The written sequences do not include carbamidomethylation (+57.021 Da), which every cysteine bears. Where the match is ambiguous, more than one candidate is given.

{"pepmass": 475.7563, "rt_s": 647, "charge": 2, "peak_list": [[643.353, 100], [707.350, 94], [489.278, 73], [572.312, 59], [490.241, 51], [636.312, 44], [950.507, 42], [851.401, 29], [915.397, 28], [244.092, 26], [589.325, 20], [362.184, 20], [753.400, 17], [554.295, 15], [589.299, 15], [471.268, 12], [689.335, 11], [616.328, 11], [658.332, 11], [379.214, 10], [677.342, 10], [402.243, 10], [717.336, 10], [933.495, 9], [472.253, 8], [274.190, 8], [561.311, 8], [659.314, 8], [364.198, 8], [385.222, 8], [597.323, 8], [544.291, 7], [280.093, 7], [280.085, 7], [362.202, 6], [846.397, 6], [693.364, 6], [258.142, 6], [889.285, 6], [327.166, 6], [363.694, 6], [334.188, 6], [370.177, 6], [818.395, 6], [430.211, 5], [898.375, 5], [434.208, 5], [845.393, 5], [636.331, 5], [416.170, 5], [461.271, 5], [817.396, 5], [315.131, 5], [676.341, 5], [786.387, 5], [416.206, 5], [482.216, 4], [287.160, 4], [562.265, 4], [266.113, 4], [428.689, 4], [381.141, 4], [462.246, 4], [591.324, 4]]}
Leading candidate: [Glu->pyro-Glu]-ELHQVSQK [50%]
Labelled peaks:
- 258.14: y2-NH3
- 334.19: a3
- 362.18: b3
- 362.20: y3
- 363.69: y6++
- 461.27: y4
- 462.25: a4
- 490.24: b4
- 561.31: a5
- 572.31: y5-NH3
- 589.30: b5
- 589.33: y5
- 658.33: b6-H2O
- 659.31: b6-NH3
- 676.34: b6
- 786.39: b7-H2O
- 950.51: parent

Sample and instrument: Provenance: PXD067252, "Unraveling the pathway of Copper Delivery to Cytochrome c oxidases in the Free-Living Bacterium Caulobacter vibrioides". Sample origin: Caulobacter vibrioides NA1000. Experimental condition: strain: NA1000; material: whole cells. Digested with trypsin. Acquisition was done on timsTOF Pro.